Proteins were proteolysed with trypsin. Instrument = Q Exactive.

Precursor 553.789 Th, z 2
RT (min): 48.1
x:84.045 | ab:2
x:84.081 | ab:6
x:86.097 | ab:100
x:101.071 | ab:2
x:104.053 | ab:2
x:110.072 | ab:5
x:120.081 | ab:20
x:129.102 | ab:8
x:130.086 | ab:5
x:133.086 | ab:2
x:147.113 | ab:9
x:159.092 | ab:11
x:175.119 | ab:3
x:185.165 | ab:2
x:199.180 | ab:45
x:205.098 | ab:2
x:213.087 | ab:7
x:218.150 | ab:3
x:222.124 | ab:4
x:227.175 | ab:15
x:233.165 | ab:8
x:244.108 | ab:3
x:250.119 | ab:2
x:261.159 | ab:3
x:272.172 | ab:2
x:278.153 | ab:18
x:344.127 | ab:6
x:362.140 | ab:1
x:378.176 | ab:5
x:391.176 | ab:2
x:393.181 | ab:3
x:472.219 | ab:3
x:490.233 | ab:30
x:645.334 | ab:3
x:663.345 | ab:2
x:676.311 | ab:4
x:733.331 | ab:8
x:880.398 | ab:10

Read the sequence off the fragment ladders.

With a charge of 2+, the precursor at m/z 553.789 amounts to 1105.563 Da as a neutral molecule.

y ions, from the C-terminus, starting at water plus a proton (19.018):
y1 147.113: +128.095 = K
y2 278.153: +131.040 = M
y3 393.181: +115.028 = D
y4 490.233: +97.052 = P
y5 676.311: +186.078 = W
y6 733.331: +57.020 = G
y7 880.398: +147.067 = F
Step from the final y ion to the whole peptide (MH+): 226.17 = possibly L/I + L/I

The steps fix [gap 226.17]FGWPDMK, where a mass stands for residues that they leave open.

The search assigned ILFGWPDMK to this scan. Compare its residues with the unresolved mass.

Gap 226.17 -> IL (226.168)
Total: 1105.563 Da calculated, 1105.563 Da from the precursor.

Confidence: 99%
What each peak is:
imm(K-NH3): 84.081
imm(L/I): 86.097
imm(M): 104.053
imm(F): 120.081
y1-H2O: 129.102
y1-NH3: 130.086
y1: 147.113
imm(W): 159.092
a2: 199.180
internal FG: 205.098
internal PD: 213.087
b2: 227.175
internal LF-CO: 233.165
internal GW: 244.108
internal LF: 261.159
y2: 278.153
internal PDM: 344.127
internal FGW: 391.176
y3: 393.181
y4-H2O: 472.219
y4: 490.233
y5: 676.311
y6: 733.331
y7: 880.398